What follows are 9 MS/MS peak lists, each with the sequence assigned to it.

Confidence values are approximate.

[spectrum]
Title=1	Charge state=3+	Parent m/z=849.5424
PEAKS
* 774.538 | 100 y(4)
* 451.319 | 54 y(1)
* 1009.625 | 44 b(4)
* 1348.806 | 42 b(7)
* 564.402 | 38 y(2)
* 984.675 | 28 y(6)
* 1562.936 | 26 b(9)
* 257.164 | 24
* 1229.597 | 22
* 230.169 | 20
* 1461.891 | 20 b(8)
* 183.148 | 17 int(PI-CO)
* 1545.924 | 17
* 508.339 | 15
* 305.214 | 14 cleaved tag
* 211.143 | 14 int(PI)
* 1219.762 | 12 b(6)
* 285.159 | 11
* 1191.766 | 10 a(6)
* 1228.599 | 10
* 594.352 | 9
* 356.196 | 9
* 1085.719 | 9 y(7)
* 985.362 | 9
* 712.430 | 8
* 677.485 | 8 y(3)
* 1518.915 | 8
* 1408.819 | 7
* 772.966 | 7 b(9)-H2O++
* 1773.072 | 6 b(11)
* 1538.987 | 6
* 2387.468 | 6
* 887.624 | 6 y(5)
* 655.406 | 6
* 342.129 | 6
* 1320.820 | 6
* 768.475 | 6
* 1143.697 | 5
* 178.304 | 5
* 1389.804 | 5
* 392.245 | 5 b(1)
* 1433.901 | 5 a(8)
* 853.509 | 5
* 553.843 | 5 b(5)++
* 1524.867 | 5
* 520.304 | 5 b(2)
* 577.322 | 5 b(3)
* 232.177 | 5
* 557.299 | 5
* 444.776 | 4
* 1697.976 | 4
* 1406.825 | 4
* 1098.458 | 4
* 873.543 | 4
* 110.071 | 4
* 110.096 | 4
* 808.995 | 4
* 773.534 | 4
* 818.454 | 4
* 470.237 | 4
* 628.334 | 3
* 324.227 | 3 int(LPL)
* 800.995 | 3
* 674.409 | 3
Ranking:
1. [TMTpro]-SQGK[TMTpro]PIELTPLPLLK[TMTpro] (firm, 99%)
Elemental formula: C100[13C]21H207N21[15N]6O30 | Theoretical neutral mass: 2545.6029 Da | Bond coverage: 14 of 14 | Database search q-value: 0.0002 | From protein: Serine/threonine-protein phosphatase 2A 56 kDa regulatory subunit epsilon isoform (Ppp2r5e, Q61151) | Order not shown by the fragments: none

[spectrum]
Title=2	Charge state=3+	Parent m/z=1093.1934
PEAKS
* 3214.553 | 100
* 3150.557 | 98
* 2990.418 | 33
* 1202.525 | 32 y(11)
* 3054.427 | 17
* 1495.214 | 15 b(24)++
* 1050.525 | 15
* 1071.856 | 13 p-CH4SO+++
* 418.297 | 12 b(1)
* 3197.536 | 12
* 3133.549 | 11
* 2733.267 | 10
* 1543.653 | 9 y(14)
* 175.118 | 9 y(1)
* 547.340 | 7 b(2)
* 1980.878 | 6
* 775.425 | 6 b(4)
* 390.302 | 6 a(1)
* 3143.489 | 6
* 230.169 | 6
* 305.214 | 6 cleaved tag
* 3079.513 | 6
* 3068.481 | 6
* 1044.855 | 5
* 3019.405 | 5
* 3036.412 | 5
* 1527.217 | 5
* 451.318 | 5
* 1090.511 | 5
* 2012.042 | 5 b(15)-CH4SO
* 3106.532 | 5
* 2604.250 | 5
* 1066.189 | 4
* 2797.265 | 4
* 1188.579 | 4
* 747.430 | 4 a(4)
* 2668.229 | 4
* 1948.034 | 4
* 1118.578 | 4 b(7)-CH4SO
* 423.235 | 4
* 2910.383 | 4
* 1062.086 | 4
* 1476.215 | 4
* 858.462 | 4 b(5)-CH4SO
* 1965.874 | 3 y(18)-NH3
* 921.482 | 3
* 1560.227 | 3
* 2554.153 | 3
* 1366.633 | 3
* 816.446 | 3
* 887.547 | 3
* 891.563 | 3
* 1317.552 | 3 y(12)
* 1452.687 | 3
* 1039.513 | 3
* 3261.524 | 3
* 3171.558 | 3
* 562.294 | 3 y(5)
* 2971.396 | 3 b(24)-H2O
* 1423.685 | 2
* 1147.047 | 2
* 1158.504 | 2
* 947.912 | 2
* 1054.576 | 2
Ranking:
1. [+304.2071]-LENNM[+15.9949]LM[+15.9949]LPSVRPEDAGTYVC[+45.9877]TATNR (good, 90%)
From protein: Basement membrane-specific heparan sulfate proteoglycan core protein (Hspg2, Q05793)

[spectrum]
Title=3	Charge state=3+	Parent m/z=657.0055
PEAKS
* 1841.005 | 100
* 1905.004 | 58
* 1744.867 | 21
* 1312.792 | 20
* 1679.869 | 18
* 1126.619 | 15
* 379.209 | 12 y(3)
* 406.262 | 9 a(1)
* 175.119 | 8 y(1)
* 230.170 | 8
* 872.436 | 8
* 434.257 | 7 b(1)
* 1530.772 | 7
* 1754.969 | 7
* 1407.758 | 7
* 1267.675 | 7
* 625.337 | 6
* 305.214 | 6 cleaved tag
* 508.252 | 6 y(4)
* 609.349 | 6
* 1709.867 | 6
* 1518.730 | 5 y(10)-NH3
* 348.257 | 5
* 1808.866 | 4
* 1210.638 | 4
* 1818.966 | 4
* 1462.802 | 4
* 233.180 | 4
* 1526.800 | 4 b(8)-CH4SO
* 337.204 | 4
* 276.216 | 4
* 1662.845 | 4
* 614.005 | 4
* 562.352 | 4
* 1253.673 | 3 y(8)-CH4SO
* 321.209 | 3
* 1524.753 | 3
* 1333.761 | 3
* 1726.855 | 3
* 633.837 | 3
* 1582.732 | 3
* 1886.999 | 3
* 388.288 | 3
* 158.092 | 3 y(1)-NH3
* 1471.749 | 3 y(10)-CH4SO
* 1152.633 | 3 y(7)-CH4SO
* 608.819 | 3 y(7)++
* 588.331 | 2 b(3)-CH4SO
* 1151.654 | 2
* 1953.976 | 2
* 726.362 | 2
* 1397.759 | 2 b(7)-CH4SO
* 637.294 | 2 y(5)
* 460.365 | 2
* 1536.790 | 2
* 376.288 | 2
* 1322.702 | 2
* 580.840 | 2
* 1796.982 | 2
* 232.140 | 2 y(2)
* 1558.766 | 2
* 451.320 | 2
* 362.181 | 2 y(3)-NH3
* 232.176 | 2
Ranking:
1. [TMTpro]-EM[Oxidation]ATM[Oxidation]K[TMTpro]EEFGR (good, 90%)
Elemental formula: C71[13C]14H139N17[15N]4O27S2 | Theoretical neutral mass: 1967.9942 Da | Bond coverage: 7 of 10 | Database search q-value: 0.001 | From protein: Myosin-7 (Myh7, Q91Z83) | Order not shown by the fragments: M2-T4, M5-K6

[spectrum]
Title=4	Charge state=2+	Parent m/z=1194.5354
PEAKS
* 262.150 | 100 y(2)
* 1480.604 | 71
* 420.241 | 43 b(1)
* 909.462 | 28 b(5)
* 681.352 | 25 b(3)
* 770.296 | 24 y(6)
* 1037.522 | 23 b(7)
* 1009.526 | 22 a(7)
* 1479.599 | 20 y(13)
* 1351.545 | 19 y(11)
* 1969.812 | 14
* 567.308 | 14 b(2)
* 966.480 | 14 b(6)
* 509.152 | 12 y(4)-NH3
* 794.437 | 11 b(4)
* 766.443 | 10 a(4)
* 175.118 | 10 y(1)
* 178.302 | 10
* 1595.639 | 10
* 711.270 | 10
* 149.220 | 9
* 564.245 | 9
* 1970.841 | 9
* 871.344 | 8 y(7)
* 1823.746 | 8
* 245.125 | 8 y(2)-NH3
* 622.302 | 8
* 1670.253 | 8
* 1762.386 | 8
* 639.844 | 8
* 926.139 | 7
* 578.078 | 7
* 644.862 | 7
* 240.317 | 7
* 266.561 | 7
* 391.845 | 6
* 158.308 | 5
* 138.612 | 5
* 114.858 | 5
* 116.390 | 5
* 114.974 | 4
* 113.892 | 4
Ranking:
1. [+304.2071]-DFNLDGAPYGYTPFC[+45.9877]DSR (good, 90%)
From protein: UDP-glucose:glycoprotein glucosyltransferase 1 (Uggt1, Q6P5E4)

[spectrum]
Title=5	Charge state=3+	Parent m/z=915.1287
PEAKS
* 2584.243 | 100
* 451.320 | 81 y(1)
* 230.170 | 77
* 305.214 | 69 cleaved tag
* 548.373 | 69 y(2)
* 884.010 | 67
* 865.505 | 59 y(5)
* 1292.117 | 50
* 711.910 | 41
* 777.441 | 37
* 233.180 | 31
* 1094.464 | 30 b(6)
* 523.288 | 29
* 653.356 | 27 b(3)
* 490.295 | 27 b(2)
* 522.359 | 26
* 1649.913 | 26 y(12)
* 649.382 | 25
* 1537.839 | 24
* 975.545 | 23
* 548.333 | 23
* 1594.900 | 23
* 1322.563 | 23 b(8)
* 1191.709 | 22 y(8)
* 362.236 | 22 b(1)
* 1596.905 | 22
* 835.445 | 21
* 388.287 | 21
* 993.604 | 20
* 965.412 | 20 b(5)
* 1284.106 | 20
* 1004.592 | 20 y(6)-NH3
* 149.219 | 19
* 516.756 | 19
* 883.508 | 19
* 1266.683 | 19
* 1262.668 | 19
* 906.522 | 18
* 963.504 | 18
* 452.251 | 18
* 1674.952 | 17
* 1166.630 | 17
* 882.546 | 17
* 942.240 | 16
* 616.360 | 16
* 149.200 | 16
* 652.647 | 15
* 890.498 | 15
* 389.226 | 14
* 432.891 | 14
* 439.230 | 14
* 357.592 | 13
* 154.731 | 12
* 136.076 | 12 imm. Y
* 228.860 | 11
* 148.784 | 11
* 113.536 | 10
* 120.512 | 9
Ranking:
1. [+304.2071]-GQYC[+45.9877]YELDETAVRPGYPK[+304.2071] (good, 90%)
From protein: Vitronectin (Vtn, P29788)

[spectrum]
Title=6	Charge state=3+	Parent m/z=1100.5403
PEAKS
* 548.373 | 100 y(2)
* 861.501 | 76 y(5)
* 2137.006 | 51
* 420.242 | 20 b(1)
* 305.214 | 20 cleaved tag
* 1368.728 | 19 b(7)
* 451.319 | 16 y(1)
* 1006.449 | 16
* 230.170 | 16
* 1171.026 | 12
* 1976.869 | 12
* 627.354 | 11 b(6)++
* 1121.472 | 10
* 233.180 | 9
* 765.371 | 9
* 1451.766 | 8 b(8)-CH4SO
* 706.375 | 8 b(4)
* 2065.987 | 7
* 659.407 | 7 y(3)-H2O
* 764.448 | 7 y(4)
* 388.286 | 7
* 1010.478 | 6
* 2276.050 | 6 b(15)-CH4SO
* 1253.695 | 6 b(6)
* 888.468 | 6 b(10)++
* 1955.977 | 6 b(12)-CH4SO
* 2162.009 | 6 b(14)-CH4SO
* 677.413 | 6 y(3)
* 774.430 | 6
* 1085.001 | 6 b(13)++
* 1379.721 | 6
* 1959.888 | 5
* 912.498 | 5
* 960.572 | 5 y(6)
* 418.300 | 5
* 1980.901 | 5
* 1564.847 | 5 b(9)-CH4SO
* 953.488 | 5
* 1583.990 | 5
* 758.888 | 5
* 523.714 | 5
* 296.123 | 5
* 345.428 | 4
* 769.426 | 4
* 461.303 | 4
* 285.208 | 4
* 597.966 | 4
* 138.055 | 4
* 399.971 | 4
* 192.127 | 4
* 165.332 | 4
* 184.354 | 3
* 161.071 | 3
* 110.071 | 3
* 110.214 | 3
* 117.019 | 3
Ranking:
1. [+304.2071]-DSAQK[+304.2071]DDM[+15.9949]IFEDC[+45.9877]GNVPSEPK[+304.2071] (good, 90%)
From protein: Sodium/potassium-transporting ATPase subunit beta-1 (Atp1b1, P14094)

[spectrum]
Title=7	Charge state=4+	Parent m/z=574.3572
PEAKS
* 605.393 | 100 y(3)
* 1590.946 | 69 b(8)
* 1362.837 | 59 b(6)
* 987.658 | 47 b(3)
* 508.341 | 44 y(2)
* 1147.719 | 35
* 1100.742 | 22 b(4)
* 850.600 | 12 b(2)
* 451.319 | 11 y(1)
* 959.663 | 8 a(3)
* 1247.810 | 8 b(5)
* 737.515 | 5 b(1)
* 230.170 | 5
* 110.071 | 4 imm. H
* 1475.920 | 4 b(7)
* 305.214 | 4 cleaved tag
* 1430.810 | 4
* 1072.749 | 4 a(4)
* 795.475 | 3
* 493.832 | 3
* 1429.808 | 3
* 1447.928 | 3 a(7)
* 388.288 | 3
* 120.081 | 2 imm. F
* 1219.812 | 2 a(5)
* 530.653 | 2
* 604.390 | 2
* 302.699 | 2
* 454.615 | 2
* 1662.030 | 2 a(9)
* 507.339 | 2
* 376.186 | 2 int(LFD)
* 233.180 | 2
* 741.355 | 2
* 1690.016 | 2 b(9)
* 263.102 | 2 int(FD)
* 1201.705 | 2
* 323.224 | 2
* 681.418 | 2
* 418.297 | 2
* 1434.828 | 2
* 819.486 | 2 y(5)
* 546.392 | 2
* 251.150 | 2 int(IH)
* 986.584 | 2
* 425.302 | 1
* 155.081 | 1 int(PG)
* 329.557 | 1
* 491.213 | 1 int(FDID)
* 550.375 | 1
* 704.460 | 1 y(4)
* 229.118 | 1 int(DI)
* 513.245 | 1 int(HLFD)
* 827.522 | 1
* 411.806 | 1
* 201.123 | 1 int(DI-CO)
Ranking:
1. [TMTpro]-K[TMTpro]IHLFDIDVPGK[TMTpro] (firm, 99%)
Elemental formula: C89[13C]21H179N19[15N]6O26 | Theoretical neutral mass: 2293.3980 Da | Bond coverage: 11 of 11 | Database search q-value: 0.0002 | From protein: Omega-amidase NIT2 (Nit2, Q9JHW2) | Order not shown by the fragments: none

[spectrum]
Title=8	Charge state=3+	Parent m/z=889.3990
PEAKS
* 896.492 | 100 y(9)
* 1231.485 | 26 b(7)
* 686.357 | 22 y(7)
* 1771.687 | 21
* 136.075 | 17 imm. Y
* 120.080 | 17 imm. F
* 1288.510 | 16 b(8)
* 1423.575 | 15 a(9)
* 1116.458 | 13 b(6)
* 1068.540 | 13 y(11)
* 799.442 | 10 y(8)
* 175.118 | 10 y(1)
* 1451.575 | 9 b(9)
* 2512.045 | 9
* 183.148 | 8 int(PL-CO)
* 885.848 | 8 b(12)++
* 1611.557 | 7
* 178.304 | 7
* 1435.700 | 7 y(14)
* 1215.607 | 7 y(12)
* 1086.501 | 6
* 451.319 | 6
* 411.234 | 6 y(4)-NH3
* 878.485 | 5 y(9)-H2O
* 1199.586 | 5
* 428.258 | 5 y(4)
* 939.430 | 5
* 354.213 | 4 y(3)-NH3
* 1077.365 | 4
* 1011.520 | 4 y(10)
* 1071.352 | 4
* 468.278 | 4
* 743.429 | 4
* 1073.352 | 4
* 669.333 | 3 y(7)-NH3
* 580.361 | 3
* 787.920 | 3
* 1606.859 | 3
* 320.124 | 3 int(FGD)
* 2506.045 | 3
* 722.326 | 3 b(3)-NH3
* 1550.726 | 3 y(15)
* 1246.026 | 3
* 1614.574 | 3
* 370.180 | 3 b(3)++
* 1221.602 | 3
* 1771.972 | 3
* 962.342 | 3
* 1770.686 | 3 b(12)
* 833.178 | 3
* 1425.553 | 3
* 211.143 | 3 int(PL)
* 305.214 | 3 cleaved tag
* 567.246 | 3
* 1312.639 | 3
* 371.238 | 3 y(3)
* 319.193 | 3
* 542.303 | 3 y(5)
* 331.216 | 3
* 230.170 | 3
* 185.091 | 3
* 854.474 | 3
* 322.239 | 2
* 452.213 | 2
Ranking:
1. [+304.2071]-RC[+45.9877]ELC[+45.9877]DDGYFGDPLGSNGPVR (good, 90%)
From protein: Laminin subunit gamma-1 (Lamc1, P02468)

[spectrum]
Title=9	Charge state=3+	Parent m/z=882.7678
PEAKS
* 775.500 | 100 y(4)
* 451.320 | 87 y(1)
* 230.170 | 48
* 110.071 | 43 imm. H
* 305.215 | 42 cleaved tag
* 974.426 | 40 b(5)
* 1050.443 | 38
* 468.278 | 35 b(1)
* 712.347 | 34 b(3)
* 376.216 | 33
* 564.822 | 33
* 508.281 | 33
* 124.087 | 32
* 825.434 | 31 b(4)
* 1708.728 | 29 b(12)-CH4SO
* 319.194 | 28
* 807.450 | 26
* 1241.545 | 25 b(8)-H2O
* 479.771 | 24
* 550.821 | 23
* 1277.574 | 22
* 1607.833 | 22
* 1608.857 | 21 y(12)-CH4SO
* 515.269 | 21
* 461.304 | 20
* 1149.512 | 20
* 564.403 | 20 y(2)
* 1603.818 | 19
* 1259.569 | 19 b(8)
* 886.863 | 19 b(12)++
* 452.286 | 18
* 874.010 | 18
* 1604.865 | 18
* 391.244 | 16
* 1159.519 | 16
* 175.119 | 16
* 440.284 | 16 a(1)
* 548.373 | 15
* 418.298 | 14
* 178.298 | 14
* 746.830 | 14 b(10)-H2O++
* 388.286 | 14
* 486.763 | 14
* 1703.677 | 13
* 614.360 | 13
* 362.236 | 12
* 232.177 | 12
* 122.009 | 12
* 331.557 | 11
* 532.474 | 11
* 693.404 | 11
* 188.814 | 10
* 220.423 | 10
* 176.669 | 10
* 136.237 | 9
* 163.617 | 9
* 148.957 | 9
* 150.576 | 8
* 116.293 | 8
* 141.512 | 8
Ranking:
1. [+304.2071]-YEDIC[+45.9877]PSTHNM[+15.9949]DVPNIK[+304.2071] (good, 90%)

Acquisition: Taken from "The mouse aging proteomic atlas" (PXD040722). Biological source: Mus musculus. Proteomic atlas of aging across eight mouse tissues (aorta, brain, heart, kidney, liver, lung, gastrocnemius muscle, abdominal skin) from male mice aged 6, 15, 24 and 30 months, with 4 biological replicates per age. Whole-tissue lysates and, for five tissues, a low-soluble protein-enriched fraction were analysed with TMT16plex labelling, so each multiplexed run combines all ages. The protease used was trypsin. Acquisition was done on Orbitrap Fusion Lumos.